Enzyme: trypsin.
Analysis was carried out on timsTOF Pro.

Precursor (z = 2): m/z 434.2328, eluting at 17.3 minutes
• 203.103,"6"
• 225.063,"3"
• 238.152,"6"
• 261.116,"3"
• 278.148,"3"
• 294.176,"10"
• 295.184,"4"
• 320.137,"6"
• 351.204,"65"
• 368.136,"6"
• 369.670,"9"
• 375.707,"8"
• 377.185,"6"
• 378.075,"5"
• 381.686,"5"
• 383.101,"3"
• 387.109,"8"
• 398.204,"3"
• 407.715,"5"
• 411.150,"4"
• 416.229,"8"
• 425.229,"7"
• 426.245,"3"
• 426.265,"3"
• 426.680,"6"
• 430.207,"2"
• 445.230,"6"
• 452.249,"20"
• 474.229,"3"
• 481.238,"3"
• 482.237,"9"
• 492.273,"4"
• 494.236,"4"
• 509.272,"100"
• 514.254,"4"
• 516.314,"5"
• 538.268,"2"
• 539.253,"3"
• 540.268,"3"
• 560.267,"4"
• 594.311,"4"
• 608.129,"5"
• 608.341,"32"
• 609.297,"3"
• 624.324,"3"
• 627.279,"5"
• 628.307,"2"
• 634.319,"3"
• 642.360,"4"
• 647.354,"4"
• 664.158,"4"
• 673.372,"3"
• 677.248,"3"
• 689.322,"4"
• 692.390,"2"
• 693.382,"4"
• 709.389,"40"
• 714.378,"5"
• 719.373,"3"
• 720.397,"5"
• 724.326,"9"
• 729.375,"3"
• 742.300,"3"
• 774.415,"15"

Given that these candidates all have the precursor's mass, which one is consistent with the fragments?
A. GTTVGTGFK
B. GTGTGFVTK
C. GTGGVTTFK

Answer: A

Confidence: very strong, 99%
Peak identities:
203.103: internal TT
351.204: y_3
398.204: b_5-H2O
425.229: parent-H2O++
452.249: y_4
509.272: y_5
608.341: y_6
709.389: y_7